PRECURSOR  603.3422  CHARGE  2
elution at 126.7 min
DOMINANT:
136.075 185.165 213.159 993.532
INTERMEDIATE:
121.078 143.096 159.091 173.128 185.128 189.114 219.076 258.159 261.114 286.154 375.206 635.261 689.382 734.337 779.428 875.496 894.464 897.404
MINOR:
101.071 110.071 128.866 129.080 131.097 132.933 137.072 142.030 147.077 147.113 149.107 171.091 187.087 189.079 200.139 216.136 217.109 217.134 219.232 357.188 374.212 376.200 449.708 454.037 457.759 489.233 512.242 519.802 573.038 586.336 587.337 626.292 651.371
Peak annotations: 136.075 [imm(Y)] | 147.113 [y1+] | 185.165 [a2+] | 213.159 [b2+] | 651.371 [y5+] | 779.428 [y7+] | 894.464 [y8+] | 993.532 [y9+]
Proposed peptide: IVVDGAYEVIK
Confidence: 0.99
PTMs: none | Chemical formula: C56H92N12O17 | Calculated mass: 1204.6703 Da | Mass error: -0.4 ppm | Intensity explained: 41% | Cleavages seen: 5 of 10 | Measured neutral mass: 1204.670 Da | Order taken from the database: I1-V2, G5-A6, Y7-I10

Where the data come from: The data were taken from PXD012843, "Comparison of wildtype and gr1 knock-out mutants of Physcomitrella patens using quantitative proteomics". The sample comes from Physcomitrium patens. Experimental condition: material: protonema; treatment: low light; mixed genotypes: wild type background (plastid roGFP2 sensor line) and gr1 knockout. Protein cleavage by trypsin. MS instrument: Q Exactive | fragmentation: HCD.